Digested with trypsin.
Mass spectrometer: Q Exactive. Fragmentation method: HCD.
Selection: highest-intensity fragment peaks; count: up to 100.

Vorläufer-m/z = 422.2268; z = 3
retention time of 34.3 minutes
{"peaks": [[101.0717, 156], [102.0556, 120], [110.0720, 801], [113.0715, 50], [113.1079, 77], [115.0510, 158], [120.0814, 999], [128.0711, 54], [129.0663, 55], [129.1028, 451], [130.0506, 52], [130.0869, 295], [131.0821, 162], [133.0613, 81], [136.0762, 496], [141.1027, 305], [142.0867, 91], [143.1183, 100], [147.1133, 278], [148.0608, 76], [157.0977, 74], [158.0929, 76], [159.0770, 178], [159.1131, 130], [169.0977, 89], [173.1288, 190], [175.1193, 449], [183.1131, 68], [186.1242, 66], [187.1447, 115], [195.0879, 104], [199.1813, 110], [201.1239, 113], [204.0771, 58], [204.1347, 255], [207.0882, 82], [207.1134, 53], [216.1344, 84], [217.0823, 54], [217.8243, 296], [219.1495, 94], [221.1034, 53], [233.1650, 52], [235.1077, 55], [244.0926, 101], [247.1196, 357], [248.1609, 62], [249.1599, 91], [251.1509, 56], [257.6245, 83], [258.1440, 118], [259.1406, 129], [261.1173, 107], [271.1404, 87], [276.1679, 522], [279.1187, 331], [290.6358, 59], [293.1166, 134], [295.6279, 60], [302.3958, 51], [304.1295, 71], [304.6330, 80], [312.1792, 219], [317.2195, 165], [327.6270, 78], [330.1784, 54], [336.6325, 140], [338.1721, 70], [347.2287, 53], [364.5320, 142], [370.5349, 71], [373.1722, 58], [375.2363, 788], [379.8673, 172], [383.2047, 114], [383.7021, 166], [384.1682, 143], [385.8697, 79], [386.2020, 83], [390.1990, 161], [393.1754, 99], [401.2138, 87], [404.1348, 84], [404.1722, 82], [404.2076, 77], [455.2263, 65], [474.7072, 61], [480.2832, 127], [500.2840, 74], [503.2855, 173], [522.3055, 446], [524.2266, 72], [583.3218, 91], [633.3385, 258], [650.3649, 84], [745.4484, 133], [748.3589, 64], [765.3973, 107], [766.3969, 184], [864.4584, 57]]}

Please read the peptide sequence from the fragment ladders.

The uncharged mass of the precursor at m/z 422.2268 (3+) is 1263.659 Da.

y series | from C-terminus | start H2O + H+ (19.018):
y1 175.1193: +156.1015 = R
y2 276.1679: +101.0486 = T
y3 375.2363: +99.0684 = V
y4 522.3055: +147.0692 = F
y5 650.3649: +128.0594 = Q
y6 765.3973: +115.0324 = D
y7 864.4584: +99.0611 = V
Step from the final y ion to the whole peptide (MH+): 400.21 = a gap, left open

b series, N-terminal residue first, counted from a proton (1.007):
b2 159.0770: +158.0697 = perhaps A + S, or G + T (order unknown)
b(n) 401.2138: +242.1368 = perhaps E + L/I, or K + N (order unknown)
b(n) 500.2840: +99.0702 = V

These singly charged ions give only part of the sequence: (158.0697 Da)(242.1368 Da)VDQFVTR.

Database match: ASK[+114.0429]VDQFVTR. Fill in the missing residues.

158.0697 Da is AS, whose residues add up to 158.069.
242.1368 Da is K[+114.0429], whose residues add up to 242.138.
Total: 1263.657 Da calculated, 1263.659 Da from the precursor.

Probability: 0.99
Annotation: 101.07 -> immonium Q; 120.08 -> immonium F; 131.08 -> a2; 158.09 -> y1-NH3; 159.08 -> b2; 175.12 -> y1; 259.14 -> y2-NH3; 276.17 -> y2; 375.24 -> y3; 401.21 -> b3; 500.28 -> b4; 522.31 -> y4; 633.34 -> y5-NH3; 650.36 -> y5; 748.36 -> y6-NH3; 765.40 -> y6; 864.46 -> y7